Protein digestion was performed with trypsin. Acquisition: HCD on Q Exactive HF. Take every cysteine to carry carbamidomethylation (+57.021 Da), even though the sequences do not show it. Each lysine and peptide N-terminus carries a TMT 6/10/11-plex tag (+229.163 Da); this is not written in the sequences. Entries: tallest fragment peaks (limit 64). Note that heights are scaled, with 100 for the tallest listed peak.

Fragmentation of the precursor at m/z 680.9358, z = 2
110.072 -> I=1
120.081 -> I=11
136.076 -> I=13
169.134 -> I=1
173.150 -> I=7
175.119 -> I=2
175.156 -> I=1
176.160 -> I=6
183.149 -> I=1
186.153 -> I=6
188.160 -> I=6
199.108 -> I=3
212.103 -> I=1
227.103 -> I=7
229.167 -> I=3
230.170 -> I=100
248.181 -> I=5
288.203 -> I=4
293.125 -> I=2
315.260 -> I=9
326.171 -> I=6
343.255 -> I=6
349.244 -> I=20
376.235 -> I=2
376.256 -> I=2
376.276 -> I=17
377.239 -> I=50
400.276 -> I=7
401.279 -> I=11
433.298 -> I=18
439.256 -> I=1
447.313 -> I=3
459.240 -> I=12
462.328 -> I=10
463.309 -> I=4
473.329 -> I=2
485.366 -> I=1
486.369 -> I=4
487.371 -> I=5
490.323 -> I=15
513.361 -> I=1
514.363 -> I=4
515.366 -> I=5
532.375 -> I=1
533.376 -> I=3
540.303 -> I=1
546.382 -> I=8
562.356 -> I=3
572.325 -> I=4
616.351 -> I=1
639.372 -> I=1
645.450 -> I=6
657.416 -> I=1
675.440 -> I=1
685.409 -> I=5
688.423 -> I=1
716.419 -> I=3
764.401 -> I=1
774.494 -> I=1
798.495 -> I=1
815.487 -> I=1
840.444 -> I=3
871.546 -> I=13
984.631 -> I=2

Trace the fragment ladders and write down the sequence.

Given a precursor m/z of 680.9358 and a charge of 2+, the neutral mass equals 1359.857 Da.

y-ion ladder, read starting at the C-terminus, from H2O plus a proton (19.018):
y1 376.276: +357.258 = K(+229.16)
y2 433.298: +57.022 = G
y3 546.382: +113.084 = L/I
y4 645.450: +99.068 = V
y5 774.494: +129.044 = E
y6 871.546: +97.052 = P
y7 984.631: +113.085 = L/I
From the last y ion to the whole peptide (MH+): 376.23 = F with the terminal +229.16

b series, reading in from the N-terminus, initial value a proton (1.007):
b1 377.239: +376.232 = F with the terminal +229.16
b2 490.323: +113.084 = L/I
b4 716.419: +226.096 = a gap, perhaps E + P
b5 815.487: +99.068 = V
From the final b ion to the full peptide (MH+, water subtracted): 527.37 = a gap of unknown composition

Peptide match FIPEVIGK; calc. mass 1359.853 Da. Telling L from I takes more than these masses.

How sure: 99%
Marked peaks:
- whole tag, 230.170
- b1, 377.239
- a1, 349.244
- y2, 433.298
- y1, 376.276
- b2, 490.323
- y6, 871.546
- Imm-F, 120.081
- a2, 462.328
- y3, 546.382
- int PEV, 326.171
- y4, 645.450
- b4, 716.419
- y7, 984.631
- b5, 815.487
- a4, 688.423
- y5, 774.494
- int IPEV, 439.256